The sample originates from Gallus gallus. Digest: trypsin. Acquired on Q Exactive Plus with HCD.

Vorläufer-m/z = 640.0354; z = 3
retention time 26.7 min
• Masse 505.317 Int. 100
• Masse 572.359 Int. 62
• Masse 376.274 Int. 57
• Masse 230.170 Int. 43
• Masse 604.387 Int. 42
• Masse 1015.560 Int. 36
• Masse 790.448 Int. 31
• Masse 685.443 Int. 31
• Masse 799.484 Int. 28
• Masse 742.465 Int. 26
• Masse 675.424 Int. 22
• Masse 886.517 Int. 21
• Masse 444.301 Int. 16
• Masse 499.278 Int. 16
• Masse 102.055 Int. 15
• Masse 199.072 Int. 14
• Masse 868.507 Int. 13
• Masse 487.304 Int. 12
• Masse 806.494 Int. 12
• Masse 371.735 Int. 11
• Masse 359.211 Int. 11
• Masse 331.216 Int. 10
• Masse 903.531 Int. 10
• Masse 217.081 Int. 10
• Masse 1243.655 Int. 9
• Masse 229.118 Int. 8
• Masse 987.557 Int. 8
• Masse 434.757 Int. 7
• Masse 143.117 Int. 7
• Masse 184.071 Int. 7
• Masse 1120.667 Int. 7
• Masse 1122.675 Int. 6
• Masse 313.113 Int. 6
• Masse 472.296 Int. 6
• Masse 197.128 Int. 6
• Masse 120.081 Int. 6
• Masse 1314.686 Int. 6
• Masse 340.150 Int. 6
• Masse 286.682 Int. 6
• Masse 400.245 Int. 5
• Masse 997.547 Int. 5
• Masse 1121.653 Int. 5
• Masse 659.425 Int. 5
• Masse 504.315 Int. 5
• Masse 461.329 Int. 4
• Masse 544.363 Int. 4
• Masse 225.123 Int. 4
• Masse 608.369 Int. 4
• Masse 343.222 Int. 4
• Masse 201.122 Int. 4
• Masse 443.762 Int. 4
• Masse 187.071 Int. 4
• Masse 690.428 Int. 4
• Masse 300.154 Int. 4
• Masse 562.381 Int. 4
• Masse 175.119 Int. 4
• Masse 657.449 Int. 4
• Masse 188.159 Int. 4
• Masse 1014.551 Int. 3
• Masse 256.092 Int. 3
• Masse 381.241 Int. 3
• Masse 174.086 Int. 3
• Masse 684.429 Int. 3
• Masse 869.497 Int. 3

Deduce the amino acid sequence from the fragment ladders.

Precursor: m/z 640.0354; charge: 3+; neutral mass: 1917.084 Da.

Reading from the C-terminal end, the y series starts at water plus a proton (19.018):
y1 376.274: +357.256 = K(+229.16)
y2 505.317: +129.043 = E
y3 604.387: +99.070 = V
y4 675.424: +71.037 = A
y5 790.448: +115.024 = D
y6 903.531: +113.083 = L/I
Difference between MH+ and the last y ion: 1014.56 = a gap of unknown composition

For the b series, read from the N-terminus and start from a proton (1.007):
b1 331.216: +330.209 = T with the terminal +229.16
b2 444.301: +113.085 = L/I
b3 572.359: +128.058 = Q
b4 685.443: +113.084 = L/I
b5 742.465: +57.022 = G
b6 799.484: +57.019 = G
b7 886.517: +87.033 = S
b8 1015.560: +129.043 = E

Peptide: (+229.16)-TLQLGGSELDAVEK(+229.16) | calculated mass: 1917.082 Da. The steps do not tell L from I, so the letters chosen there are not shown by the ladders.

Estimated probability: 99%
What each peak is: 376.274 y1 | 505.317 y2 | 604.387 y3 | 675.424 y4 | 790.448 y5 | 903.531 y6 | 331.216 b1 | 444.301 b2 | 572.359 b3 | 685.443 b4 | 742.465 b5 | 799.484 b6 | 886.517 b7 | 1015.560 b8 | 487.304 y2-H2O | 868.507 b7-H2O | 869.497 b7-NH3 | 997.547 b8-H2O | 544.363 a3 | 657.449 a4 | 987.557 a8 | 187.071 int(DA) | 199.072 int(SE-H2O) | 201.122 int(LD-CO) | 217.081 int(SE) | 229.118 int(LD) | 300.154 int(LDA) | 102.055 immonium E | 230.170 cleaved tag